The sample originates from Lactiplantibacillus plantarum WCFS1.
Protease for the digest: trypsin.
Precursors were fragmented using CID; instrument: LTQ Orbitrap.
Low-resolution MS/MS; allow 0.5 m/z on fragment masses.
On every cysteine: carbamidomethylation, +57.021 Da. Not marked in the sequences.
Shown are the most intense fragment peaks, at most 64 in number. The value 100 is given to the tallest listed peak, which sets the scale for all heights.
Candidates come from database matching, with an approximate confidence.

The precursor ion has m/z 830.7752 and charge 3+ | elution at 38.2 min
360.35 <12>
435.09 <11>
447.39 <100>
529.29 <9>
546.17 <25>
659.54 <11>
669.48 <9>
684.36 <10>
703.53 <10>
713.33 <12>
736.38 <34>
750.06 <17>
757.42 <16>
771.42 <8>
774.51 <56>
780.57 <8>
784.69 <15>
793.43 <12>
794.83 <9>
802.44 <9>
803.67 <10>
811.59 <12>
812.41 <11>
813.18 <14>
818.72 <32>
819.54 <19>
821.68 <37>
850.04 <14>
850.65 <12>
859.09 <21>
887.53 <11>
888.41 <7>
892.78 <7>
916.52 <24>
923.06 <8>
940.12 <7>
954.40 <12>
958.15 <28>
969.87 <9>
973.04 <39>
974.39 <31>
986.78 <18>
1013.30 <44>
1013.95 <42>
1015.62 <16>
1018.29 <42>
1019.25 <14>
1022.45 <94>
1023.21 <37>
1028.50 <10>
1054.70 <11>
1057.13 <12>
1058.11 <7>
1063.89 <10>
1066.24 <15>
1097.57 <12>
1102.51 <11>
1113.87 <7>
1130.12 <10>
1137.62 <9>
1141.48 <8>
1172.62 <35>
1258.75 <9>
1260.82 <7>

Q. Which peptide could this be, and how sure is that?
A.
  RLGATITPTDSFQQSIDLVSQGR, almost certain

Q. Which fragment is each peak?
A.
- y_3, 360.35
- y_4, 447.39
- y_5-NH3, 529.29
- y_5, 546.17
- y_6, 659.54
- b_7, 713.33
- b_14-H2O^2, 750.06
- y_7-NH3, 757.42
- y_7, 774.51
- b_8-NH3 or b_15-H2O^2, 793.43
- b_15^2, 802.44
- b_16-H2O^2, 850.04
- b_16^2, 859.09
- y_8, 887.53
- y_8 isotope, 888.41
- b_17^2, 916.52
- y_17^2, 940.12
- b_18^2, 973.04
- y_9, 974.39
- b_19^2, 1022.45
- b_20-H2O^2, 1057.13
- b_20^2, 1066.24
- y_10, 1102.51
- b_21^2, 1130.12
- b_12, 1260.82

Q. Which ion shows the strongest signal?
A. Peak at m/z 447.39, assigned y_4: the last 4 residues (SQGR), charge 1+.

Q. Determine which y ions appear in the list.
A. y3, y4, y5, y6, y7, y8, y9, y10 and y17.

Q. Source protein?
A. Cystine ABC transporter, substrate binding protein (lp_3209, F9UTB5), residues 165 to 187.

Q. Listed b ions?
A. b7, b12, b15, b16, b17, b18, b19, b20 and b21.